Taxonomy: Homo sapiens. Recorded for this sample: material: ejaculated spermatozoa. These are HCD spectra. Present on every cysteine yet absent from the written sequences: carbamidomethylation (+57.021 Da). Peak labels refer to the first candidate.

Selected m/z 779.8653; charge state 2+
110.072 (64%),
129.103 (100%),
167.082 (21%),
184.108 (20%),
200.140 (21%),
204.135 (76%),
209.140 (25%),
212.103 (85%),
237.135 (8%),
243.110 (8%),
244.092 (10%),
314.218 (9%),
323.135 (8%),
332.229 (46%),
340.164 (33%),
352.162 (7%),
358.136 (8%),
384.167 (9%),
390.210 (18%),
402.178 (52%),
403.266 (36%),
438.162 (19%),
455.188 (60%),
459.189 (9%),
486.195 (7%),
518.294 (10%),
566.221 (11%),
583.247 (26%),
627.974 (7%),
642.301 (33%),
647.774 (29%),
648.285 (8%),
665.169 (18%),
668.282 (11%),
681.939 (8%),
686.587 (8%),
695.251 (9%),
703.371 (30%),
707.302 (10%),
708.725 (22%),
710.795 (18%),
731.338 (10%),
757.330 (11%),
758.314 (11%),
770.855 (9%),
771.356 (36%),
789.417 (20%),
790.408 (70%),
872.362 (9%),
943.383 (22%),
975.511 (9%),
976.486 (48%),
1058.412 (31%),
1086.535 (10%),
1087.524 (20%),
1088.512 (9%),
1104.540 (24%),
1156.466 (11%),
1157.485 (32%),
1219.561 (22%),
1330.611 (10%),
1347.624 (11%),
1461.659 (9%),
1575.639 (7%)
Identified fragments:
m/z 204.135: y2
m/z 332.229: y3
m/z 403.266: y4
m/z 518.294: y5
m/z 703.371: y7
m/z 790.408: y8
m/z 976.486: y9
m/z 1104.540: y10
m/z 1219.561: y11
m/z 1347.624: y12
m/z 1461.659: y13
m/z 731.338: y13++
m/z 212.103: b2
m/z 340.164: b3
m/z 455.188: b4
m/z 583.247: b5
m/z 1156.466: b10
m/z 129.103: y1-H2O
m/z 314.218: y3-H2O
m/z 1086.535: y10-H2O
m/z 1087.524: y10-NH3
m/z 1330.611: y12-NH3
m/z 323.135: b3-NH3
m/z 438.162: b4-NH3
m/z 566.221: b5-NH3
m/z 184.108: a2
m/z 770.855: p-H2O++
m/z 771.356: p-NH3++
m/z 200.140: int AK
m/z 243.110: int NQ
m/z 244.092: int QD
m/z 358.136: int NQD
m/z 384.167: int QWS-H2O
m/z 402.178: int QWS
m/z 486.195: int NQDQ
ID: PNQDQWSGQN[+0.9840]AKGK
P(correct): 98%
Theoretical neutral mass: 1557.7172 Da
Error: -0.7 ppm
Bonds covered: 11 of 13
Source protein: Semenogelin-2 (SEMG2, Q02383)
Species: Homo sapiens
Residues whose order the peaks leave open: G8-Q9, G13-K14